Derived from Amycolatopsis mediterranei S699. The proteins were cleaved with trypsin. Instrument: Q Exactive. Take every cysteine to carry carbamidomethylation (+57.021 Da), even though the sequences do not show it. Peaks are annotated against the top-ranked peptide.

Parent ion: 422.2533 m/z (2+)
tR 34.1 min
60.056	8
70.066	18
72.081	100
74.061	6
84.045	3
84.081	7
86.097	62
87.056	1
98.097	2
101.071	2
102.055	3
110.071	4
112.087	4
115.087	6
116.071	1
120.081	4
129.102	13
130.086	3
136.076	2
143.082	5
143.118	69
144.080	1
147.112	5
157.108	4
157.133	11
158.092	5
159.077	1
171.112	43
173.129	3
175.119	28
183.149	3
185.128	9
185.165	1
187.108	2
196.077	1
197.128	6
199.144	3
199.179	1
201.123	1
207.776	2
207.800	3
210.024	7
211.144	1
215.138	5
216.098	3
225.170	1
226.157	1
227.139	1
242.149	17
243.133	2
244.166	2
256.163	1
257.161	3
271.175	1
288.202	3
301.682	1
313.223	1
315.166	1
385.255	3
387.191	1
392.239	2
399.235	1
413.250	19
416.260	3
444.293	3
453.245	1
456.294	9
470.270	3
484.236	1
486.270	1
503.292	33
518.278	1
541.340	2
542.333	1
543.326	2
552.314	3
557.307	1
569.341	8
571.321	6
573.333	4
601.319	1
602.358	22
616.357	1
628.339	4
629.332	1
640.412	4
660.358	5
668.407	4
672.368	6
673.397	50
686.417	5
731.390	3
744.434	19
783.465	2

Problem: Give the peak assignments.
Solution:
72.08,V immonium
84.05,Q-17 immonium
86.10,L/I immonium
101.07,Q immonium
112.09,R-17 immonium
115.09,int(AA-28)
143.08,int(AA)
143.12,a2
157.11,y1-18
158.09,y1-17
171.11,b2
175.12,y1
187.11,int(VS)
216.10,int(SQ)
242.15,b3
271.18,y2-17
288.20,y2
301.68,y5^2+
315.17,int(VSQ)
399.24,y3-17
413.25,p-18^2+
416.26,y3
486.27,y4-17
503.29,y4
602.36,y5
673.40,y6
744.43,y7

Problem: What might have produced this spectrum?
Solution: VAAVSQLR, high
Another precursor seems to contribute: LAAALEEK (2+), giving y1 147.11, b2 185.13, b3 256.16, y4 518.28, y6 660.36, y7 731.39